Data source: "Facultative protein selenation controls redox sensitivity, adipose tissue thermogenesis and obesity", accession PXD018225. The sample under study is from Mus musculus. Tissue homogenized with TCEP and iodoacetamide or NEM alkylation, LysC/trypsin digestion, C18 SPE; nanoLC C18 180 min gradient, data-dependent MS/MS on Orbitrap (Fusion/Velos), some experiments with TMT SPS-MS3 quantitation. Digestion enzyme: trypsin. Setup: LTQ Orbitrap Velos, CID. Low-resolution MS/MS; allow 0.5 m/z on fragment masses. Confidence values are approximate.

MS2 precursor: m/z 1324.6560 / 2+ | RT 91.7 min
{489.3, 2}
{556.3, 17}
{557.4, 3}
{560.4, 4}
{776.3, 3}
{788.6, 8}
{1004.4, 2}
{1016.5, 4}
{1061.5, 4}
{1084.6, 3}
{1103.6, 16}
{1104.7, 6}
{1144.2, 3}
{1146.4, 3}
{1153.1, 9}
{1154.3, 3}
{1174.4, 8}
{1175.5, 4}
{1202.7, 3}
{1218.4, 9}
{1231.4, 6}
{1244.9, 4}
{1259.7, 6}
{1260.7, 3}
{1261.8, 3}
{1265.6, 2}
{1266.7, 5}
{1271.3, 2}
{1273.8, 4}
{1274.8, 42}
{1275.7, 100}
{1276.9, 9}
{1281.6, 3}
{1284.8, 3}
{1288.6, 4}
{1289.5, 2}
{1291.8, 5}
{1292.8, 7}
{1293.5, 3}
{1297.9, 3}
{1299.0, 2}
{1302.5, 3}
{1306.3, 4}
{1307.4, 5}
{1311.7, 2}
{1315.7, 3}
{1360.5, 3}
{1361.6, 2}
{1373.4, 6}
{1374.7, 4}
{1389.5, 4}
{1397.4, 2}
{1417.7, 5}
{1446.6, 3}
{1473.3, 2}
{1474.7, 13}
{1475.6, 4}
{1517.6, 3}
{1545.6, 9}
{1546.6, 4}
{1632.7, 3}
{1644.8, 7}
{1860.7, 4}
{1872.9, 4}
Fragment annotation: y(2) +IK[TMT6plex] 489.3, y(3) +A 560.4, y(5) +PM 788.6, y(6) +C[Nethylmaleimide] 1016.5, y(7) +S 1103.6, y(8) +V 1202.7, y(9) +G 1259.7, y(11) +GT 1417.7, y(12) +G 1474.7, y(14) +GL 1644.8, y(15) +C[Nethylmaleimide] 1872.9, y(19)++ 1153.1, b(3) +[TMT6plex]-NPD 556.3, b(5) +GY 776.3, b(6) +C[Nethylmaleimide] 1004.4, b(7) +G 1061.5, b(8) +L 1174.4, b(9) +G 1231.4, b(10) +G 1288.6, b(11) +T 1389.5, b(12) +G 1446.6, b(13) +V 1545.6, b(14) +S 1632.7, b(15) +C[Nethylmaleimide] 1860.7, a(8) 1146.4, parent-H2O++ 1315.7, b(3) 13C 557.4, b(8) 13C 1175.5, y(9) 13C 1260.7, b(10) 13C 1289.5, y(12) 13C 1475.6, b(13) 13C 1546.6
Candidate peptides:
1) [TMT6plex]-NPDGYC[Nethylmaleimide]GLGGTGVSC[Nethylmaleimide]PMAIK[TMT6plex] - 99%
Calculated mass: 2647.2850 Da
Precursor mass error: +4.7 ppm
Intensity explained: 40%
Bonds covered: 15 of 19
From protein: Mitochondrial peptide methionine sulfoxide reductase (Msra, Q9D6Y7)
Taxon: Mus musculus
Precursor neutral mass: 2647.297 Da
Stretches of unproven order: P2-D3, G4-Y5, P16-M17, I19-K20